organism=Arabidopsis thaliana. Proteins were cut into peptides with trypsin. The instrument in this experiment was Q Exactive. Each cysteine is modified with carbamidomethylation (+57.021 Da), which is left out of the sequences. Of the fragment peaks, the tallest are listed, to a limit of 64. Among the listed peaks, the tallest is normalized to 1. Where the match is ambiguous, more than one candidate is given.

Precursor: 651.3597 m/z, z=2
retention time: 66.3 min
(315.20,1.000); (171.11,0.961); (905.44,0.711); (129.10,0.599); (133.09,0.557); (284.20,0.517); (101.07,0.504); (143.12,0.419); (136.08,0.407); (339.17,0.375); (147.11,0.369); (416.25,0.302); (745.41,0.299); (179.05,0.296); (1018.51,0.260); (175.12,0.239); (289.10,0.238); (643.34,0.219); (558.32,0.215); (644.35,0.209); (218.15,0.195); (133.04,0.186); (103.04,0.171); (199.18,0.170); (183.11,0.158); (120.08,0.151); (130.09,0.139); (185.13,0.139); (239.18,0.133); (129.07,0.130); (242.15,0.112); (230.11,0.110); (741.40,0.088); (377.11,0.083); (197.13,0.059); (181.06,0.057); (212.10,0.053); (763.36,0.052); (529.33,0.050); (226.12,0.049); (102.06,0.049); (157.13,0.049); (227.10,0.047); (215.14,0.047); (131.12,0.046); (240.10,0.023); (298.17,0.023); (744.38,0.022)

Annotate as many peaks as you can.
- 147.11: y1
- 218.15: y2
- 315.20: y3
- 416.25: y4
- 529.33: y5
- 644.35: y6
- 745.41: y7
- 905.44: y8
- 1018.51: y9
- 171.11: b2
- 284.20: b3
- 129.10: y1-18
- 130.09: y1-17
- 298.17: y3-17
- 143.12: a2
- 157.13: internal AL-28
- 185.13: internal AL
- 197.13: internal IT-18
- 215.14: internal IT
- 377.11: internal CTD
- 133.04: imm. C(cam)

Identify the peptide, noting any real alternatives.
VALLCTDITPAK
Reliability: high